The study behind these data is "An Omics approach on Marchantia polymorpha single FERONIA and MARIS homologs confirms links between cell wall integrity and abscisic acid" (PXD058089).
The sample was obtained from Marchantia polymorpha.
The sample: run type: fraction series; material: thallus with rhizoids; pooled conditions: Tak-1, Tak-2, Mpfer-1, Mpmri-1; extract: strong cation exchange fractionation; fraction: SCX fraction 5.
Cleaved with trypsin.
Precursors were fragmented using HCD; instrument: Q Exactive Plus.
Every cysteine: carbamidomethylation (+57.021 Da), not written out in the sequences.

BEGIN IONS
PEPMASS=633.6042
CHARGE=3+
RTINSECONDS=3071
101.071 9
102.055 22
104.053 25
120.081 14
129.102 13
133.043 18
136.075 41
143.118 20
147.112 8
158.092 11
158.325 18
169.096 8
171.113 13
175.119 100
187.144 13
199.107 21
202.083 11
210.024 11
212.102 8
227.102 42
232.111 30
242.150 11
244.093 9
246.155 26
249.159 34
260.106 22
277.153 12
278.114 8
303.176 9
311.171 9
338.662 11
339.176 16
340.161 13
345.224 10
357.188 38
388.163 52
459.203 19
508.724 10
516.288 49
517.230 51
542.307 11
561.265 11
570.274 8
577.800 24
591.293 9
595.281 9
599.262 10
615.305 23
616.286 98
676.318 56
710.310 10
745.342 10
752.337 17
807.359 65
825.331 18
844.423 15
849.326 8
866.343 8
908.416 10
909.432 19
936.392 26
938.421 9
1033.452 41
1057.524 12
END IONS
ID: IYNSDGSEPEMCGNGIR, probability 0.99
Calculated monoisotopic mass: 1897.7935 Da | Precursor mass error: -1.4 ppm | Explained intensity: 42% | Bonds covered: 8 of 16 | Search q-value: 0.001 | Neutral mass: 1897.791 Da
Assigned peaks:
y1	175.12
y7	807.36
y6	676.32
y9^2	517.23
y5	516.29
imm. Y	136.08
y9	1033.45
a2	249.16
y8	936.39
imm. M	104.05
imm. E	102.06
imm. C(cam)	133.04
b2	277.15
y1-NH3	158.09
y6^2	338.66
y3	345.22
b8	866.34
b8-NH3	849.33